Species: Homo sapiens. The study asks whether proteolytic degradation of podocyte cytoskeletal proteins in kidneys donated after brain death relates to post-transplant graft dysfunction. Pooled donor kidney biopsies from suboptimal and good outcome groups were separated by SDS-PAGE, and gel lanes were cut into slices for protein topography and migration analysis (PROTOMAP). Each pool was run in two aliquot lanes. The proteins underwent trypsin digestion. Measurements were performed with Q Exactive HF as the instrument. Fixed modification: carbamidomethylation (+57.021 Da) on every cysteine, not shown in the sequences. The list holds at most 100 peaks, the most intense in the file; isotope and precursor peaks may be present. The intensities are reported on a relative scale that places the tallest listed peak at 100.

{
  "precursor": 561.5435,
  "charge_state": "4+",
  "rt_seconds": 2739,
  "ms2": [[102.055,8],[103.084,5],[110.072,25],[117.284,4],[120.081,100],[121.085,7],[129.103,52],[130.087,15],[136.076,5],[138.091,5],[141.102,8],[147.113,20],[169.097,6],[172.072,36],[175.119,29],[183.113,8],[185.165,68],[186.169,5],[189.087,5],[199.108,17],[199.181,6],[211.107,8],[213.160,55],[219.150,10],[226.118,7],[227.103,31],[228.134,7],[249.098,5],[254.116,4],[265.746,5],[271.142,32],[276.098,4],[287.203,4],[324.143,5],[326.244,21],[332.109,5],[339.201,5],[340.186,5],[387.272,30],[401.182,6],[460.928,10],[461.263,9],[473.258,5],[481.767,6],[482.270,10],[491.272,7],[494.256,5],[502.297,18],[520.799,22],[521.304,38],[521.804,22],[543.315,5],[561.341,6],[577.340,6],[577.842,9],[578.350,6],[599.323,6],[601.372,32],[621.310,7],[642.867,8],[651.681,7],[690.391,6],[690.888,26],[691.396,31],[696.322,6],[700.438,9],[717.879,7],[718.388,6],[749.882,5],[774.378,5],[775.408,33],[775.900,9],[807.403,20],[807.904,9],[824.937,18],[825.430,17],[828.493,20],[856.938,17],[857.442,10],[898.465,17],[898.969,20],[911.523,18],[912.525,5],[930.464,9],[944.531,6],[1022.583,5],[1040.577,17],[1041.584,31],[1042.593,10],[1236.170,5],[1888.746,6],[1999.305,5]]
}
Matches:
- INGVFVDKEEHM[Oxidation]QVVDLVR [0.99]
PTMs: oxidation on M12 | Theoretical neutral mass: 2242.1416 Da | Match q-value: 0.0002 | Source protein: Na(+)/H(+) exchange regulatory cofactor NHE-RF3 (PDZK1, Q5T2W1) | Protein's organism: Homo sapiens | Precursor neutral mass: 2242.145 Da | Residues whose order the peaks leave open: I1-N2, G3-V4, K8-E9, E10-M12, L17-V18
Interpreted peaks: {"102.055": "immonium E", "110.072": "immonium H", "120.081": "immonium F", "121.085": "immonium F+i", "175.119": "y1", "211.107": "b2-17", "228.134": "b2", "271.142": "internal-NGV", "387.272": "y3", "502.297": "y4", "601.372": "y5", "621.310": "y10^2", "700.438": "y6", "749.882": "y12^2", "775.408": "y13-64^2", "807.403": "y13^2", "807.904": "y13^2+i", "824.937": "y14-64^2", "828.493": "y7", "856.938": "y14^2", "857.442": "y14^2+i", "898.465": "y15-64^2", "898.969": "y15-64^2+i", "930.464": "y15^2"}